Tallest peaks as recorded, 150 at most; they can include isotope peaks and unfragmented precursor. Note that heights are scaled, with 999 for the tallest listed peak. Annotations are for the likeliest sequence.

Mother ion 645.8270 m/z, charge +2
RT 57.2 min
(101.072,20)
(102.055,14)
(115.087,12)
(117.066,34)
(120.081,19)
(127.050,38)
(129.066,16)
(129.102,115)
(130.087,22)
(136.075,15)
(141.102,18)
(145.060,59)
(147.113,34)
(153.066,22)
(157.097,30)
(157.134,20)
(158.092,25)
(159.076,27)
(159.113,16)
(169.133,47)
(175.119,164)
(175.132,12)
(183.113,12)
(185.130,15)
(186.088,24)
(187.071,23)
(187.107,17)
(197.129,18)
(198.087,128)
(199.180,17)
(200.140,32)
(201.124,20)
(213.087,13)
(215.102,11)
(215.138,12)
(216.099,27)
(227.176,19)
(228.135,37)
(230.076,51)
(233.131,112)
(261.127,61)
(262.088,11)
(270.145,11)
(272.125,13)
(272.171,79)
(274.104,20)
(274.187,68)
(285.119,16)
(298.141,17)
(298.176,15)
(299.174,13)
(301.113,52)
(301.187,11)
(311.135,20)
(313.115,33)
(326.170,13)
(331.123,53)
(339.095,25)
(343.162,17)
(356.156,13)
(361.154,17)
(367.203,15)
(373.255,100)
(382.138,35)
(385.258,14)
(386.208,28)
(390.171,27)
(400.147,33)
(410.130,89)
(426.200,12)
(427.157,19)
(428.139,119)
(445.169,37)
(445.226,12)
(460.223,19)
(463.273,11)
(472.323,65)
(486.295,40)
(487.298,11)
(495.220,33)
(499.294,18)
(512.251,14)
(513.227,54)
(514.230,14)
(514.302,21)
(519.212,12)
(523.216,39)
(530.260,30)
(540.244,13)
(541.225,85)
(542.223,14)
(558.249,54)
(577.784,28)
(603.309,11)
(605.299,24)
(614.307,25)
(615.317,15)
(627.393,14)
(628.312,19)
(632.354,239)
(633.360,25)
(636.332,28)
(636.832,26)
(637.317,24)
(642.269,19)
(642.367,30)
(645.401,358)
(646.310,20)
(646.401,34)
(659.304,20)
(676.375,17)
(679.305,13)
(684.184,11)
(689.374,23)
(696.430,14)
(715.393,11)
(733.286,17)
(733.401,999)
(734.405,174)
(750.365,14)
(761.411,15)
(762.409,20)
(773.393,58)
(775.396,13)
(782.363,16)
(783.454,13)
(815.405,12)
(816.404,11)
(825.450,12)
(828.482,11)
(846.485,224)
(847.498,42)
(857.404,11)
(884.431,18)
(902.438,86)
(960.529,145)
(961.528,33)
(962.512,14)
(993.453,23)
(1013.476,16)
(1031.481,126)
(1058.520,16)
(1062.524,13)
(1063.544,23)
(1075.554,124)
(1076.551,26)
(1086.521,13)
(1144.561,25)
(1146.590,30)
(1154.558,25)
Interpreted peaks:
117.066,a2
127.050,b2-H2O
145.060,b2
158.092,y1-NH3
159.076,internal SA
175.119,y1
187.071,internal AD
197.129,internal IT-H2O
198.087,b3-H2O
200.140,internal NI-CO
215.138,internal IT
216.099,b3
228.135,internal NI
230.076,internal DN
274.104,internal SAD
274.187,y2
301.113,internal ADN
313.115,b4-H2O
331.123,b4
343.162,internal DNI
361.154,internal TC[Carbamidomethyl]V
367.203,y6++
373.255,y3
427.157,b5-H2O
428.139,b5-NH3
445.169,b5
460.223,internal TC[Carbamidomethyl]VV
472.323,y4
530.260,a6
540.244,b6-H2O
541.225,b6-NH3
542.223,b6-NH3 M+1
558.249,b6
632.354,y5
633.360,y5 M+1
637.317,precursor-NH3++
642.269,b7-NH3
659.304,b7
715.393,y6-H2O
733.401,y6
734.405,y6 M+1
846.485,y7
960.529,y8
961.528,y8 M+1
1058.520,y9-NH3
1075.554,y9
1076.551,y9 M+1
1146.590,y10
Best match: GSADNITC[Carbamidomethyl]VVVR, probability 0.99
Elemental formula: C52H91N17O19S
Calculated mass: 1289.6398 Da
Explained intensity: 56%
Bond coverage: 10 of 11
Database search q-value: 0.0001
Neutral mass: 1289.639 Da
Likely also present: M[Oxidation]LEEMQEIPR [z=2] - b2 261.127, y2 272.171, b3 390.171, b4 519.212, y6 773.393, y7 902.438, y8 1031.481, y9 1144.561

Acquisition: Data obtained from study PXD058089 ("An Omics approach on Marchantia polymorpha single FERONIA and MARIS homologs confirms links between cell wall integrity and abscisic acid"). Taxonomy: Marchantia polymorpha. Experimental condition: run type: fraction series; material: thallus with rhizoids; pooled conditions: Tak-1, Tak-2, Mpfer-1, Mpmri-1; extract: strong cation exchange fractionation; fraction: SCX fraction 5. Proteolysis was carried out with trypsin. The measurements used Q Exactive Plus as the mass spectrometer and HCD for fragmentation.